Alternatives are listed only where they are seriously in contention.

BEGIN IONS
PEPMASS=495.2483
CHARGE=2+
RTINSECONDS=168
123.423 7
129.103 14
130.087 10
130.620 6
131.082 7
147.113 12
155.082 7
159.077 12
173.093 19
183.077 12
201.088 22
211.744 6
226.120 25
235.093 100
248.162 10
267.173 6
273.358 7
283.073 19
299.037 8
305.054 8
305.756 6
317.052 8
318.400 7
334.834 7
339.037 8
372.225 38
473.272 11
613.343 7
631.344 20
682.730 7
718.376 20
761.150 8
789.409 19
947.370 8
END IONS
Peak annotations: y1 +K 147.113, y3 +PQ 372.225, y4 +T 473.272, y6 +GT 631.344, y7 +S 718.376, y8 +A 789.409, b2 +EA 201.088, y1-H2O 129.103, y1-NH3 130.087, b2-H2O 183.077, a2 173.093
ID: EAASGTTPQK (0.99)
Formula: C40H68N12O17
Calculated mass: 988.4825 Da
Precursor error: -0.5 ppm
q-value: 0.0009
Observed mass: 988.482 Da
Order not shown by the fragments: E1-A2, G5-T6, P8-Q9

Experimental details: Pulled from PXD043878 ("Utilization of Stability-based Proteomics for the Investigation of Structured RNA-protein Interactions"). The material is from Homo sapiens. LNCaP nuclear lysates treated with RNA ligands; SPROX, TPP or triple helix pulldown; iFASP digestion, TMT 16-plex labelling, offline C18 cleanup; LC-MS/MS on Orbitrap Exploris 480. Recorded for this sample: strain: LNCaP; material: nuclear lysate. For digestion, trypsin was used. The measurements used Orbitrap Exploris 480 as the mass spectrometer and HCD for fragmentation.